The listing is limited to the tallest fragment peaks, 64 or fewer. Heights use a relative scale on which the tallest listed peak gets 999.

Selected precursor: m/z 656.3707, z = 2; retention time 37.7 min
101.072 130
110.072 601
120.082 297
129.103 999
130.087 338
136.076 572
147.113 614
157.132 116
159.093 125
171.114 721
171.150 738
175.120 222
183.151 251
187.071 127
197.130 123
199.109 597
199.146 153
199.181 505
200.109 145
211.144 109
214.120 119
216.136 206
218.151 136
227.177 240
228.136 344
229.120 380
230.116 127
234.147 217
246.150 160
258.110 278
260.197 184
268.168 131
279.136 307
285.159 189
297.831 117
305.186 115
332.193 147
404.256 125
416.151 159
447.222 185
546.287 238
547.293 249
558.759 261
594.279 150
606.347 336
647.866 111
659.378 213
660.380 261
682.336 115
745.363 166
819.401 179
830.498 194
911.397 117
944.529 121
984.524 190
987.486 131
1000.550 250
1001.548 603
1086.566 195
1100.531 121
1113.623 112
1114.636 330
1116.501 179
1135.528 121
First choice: TPLGNGIIVDNAK (0.99)
Molecular formula: C57H98N16O19
Calculated mass: 1310.7194 Da
Mass error: +5.7 ppm
Matched intensity: 31%
Cleavages seen: 8 of 12
Protein match: Protein ATP12, mitochondrial (ATP12, P22135)
Protein positions: 80-92
Observed mass: 1310.727 Da
Order taken from the database: T1-P2, G4-I7
Interpreted peaks:
m/z 147.113: y1 +K
m/z 218.151: y2 +A
m/z 332.193: y3 +N
m/z 447.222: y4 +D
m/z 546.287: y5 +V
m/z 659.378: y6 +I
m/z 1000.550: y10
m/z 1113.623: y11 +L
m/z 199.109: b2 +TP
m/z 129.103: y1-H2O
m/z 130.087: y1-NH3
m/z 171.114: a2
m/z 647.866: precursor-NH3++
m/z 268.168: int PLG
m/z 285.159: int LGN

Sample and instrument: organism=Saccharomyces cerevisiae. Digestion: trypsin. Fragmentation mode: HCD.